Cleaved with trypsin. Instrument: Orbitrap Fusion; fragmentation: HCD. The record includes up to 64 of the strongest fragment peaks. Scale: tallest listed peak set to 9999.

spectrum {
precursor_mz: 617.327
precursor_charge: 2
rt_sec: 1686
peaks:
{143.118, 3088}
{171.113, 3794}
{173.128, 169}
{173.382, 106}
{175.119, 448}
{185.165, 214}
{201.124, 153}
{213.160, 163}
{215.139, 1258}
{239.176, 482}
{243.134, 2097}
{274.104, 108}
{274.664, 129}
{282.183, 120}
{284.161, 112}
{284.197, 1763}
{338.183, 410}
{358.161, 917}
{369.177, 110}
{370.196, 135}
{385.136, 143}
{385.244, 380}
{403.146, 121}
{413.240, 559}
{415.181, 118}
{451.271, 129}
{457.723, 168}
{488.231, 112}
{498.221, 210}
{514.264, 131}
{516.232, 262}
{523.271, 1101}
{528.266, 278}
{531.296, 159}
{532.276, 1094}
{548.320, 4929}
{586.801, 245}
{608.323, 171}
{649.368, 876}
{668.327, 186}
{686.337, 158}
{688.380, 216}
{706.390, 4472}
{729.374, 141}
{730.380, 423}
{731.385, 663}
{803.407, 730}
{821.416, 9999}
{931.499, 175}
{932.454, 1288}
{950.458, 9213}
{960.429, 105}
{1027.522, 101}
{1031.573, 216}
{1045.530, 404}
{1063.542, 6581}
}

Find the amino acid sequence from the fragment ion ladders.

Precursor at m/z 617.327 and 2+, hence neutral mass 1232.639 Da.

y ions: C-terminus first, starting mass water plus a proton (19.018):
y1 175.119: +156.101 = R
y2 338.183: +163.064 = Y
y3 451.271: +113.088 = L/I
y4 548.320: +97.049 = P
y5 649.368: +101.048 = T
y6 706.390: +57.022 = G
y7 821.416: +115.026 = D
y8 950.458: +129.042 = E
y9 1063.542: +113.084 = L/I
From: last y ion; to: whole peptide (MH+); difference: 170.10 = a mass that would fit A + V, or G + L/I

b fragments, read from the N-terminus, starting with one proton (1.007):
b2 171.113: +170.106 = a mass that would fit A + V, or G + L/I
b3 284.197: +113.084 = L/I
b4 413.240: +129.043 = E
b5 528.266: +115.026 = D
b7 686.337: +158.071 = a mass that would fit A + S, or G + T

Partial sequence: [gap 170.106]LEDGTPLYR. I and L are not distinguished.

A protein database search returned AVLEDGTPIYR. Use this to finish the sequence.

- AV: calculated 170.106, observed 170.106
The peptide's calculated mass is 1232.640 Da.

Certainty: near certain, 99%
Ion assignments: 143.12 (a_2) | 171.11 (b_2) | 175.12 (y_1) | 185.17 (internal VL-CO) | 213.16 (internal VL) | 215.14 (internal LE-CO) | 243.13 (internal LE) | 274.10 (internal DGT) | 284.20 (b_3) | 338.18 (y_2) | 358.16 (internal LED) | 385.24 (a_4) | 403.15 (internal EDGT) | 413.24 (b_4) | 415.18 (internal LEDG) | 451.27 (y_3) | 523.27 (y_9-H2O++) | 528.27 (b_5) | 531.30 (y_4-NH3) | 532.28 (y_9++) | 548.32 (y_4) | 608.32 (parent-H2O++) | 649.37 (y_5) | 668.33 (b_7-H2O) | 686.34 (b_7) | 688.38 (y_6-H2O) | 706.39 (y_6) | 803.41 (y_7-H2O) | 821.42 (y_7) | 932.45 (y_8-H2O) | 950.46 (y_8) | 1045.53 (y_9-H2O) | 1063.54 (y_9)